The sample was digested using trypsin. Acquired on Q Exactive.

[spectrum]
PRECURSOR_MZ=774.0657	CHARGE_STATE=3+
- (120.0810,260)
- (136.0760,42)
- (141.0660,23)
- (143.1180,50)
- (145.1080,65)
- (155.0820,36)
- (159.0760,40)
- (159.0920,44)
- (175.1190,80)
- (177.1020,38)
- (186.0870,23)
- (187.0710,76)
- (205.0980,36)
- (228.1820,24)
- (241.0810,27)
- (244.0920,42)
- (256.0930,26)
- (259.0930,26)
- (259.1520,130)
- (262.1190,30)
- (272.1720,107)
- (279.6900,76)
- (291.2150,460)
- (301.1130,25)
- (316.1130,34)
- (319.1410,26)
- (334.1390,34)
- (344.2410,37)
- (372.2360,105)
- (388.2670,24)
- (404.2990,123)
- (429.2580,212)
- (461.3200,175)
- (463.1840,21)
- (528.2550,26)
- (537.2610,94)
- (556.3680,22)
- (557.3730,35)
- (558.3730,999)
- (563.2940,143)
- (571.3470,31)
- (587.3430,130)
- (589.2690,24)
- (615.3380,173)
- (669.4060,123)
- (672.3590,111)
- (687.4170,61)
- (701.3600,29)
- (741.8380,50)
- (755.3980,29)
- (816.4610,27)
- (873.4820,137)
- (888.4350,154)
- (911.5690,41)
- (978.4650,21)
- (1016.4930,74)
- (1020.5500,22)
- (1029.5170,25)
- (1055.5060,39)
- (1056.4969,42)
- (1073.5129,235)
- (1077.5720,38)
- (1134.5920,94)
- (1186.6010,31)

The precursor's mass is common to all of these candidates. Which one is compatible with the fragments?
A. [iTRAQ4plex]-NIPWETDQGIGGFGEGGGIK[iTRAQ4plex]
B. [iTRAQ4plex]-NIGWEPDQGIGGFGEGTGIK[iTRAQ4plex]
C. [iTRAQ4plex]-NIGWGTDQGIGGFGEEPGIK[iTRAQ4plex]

Choice C, [iTRAQ4plex]-NIGWGTDQGIGGFGEEPGIK[iTRAQ4plex].

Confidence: 99%
Assigned peaks:
| m/z | ion |
|---|---|
| 120.0810 | imm(F) |
| 141.0660 | internal-GT-H2O |
| 145.1080 | intact tag |
| 155.0820 | internal-PG |
| 159.0760 | internal-GT |
| 159.0920 | imm(W) |
| 177.1020 | internal-GF-CO |
| 186.0870 | internal-QG |
| 187.0710 | internal-GE |
| 205.0980 | internal-GF |
| 241.0810 | internal-EE-H2O |
| 244.0920 | internal-DQ |
| 259.0930 | internal-EE |
| 259.1520 | b1 |
| 262.1190 | internal-GGF |
| 279.6900 | y4++ |
| 291.2150 | y1 |
| 301.1130 | internal-DQG |
| 316.1130 | internal-GEE |
| 319.1410 | internal-GGFG |
| 334.1390 | internal-FGE |
| 344.2410 | a2 |
| 372.2360 | b2 |
| 404.2990 | y2 |
| 429.2580 | b3 |
| 461.3200 | y3 |
| 463.1840 | internal-FGEE |
| 558.3730 | y4 |
| 587.3430 | a4 |
| 615.3380 | b4 |
| 669.4060 | y5-H2O |
| 672.3590 | b5 |
| 687.4170 | y5 |
| 755.3980 | b6-H2O |
| 816.4610 | y6 |
| 873.4820 | y7 |
| 888.4350 | b7 |
| 1016.4930 | b8 |
| 1020.5500 | y8 |
| 1055.5060 | b9-H2O |
| 1056.4969 | b9-NH3 |
| 1073.5129 | b9 |
| 1077.5720 | y9 |
| 1134.5920 | y10 |
| 1186.6010 | b10 |